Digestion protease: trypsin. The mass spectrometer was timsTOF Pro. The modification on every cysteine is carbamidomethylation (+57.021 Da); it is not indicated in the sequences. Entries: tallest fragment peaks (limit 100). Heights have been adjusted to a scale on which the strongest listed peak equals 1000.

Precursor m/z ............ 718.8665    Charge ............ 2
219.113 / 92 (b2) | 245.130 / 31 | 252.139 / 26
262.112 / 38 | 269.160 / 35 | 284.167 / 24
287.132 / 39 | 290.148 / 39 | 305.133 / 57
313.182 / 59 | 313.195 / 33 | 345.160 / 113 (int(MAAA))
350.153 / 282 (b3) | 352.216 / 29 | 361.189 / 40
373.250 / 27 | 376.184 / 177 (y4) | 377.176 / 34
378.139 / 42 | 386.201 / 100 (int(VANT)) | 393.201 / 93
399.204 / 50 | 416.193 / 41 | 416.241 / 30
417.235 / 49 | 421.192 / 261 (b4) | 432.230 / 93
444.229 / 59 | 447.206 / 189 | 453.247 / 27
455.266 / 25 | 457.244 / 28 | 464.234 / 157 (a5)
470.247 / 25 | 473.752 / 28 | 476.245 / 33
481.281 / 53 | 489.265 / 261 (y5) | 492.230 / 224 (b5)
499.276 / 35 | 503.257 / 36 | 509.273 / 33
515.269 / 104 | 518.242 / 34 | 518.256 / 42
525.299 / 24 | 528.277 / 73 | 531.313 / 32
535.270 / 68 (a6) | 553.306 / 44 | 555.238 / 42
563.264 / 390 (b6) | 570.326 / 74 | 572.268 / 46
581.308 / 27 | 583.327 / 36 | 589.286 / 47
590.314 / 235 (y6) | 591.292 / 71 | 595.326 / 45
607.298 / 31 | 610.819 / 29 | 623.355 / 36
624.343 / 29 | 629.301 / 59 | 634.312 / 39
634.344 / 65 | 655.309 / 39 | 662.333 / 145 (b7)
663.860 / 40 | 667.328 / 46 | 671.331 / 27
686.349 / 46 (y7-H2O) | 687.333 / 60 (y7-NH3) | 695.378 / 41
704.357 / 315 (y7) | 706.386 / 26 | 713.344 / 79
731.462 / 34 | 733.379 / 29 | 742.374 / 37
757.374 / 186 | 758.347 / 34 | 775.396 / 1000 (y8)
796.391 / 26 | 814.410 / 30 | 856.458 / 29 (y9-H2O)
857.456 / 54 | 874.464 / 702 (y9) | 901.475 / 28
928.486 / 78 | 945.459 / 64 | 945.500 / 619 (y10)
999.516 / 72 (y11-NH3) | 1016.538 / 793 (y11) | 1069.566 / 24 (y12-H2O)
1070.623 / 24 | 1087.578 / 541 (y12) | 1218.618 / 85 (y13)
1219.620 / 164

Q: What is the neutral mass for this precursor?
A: With 1.00728 as the proton mass, (m/z − 1.00728) × 2 = 1435.718 Da.

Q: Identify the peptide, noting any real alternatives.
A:
1. AFMAAAVANTIGDGK (confidence 0.99)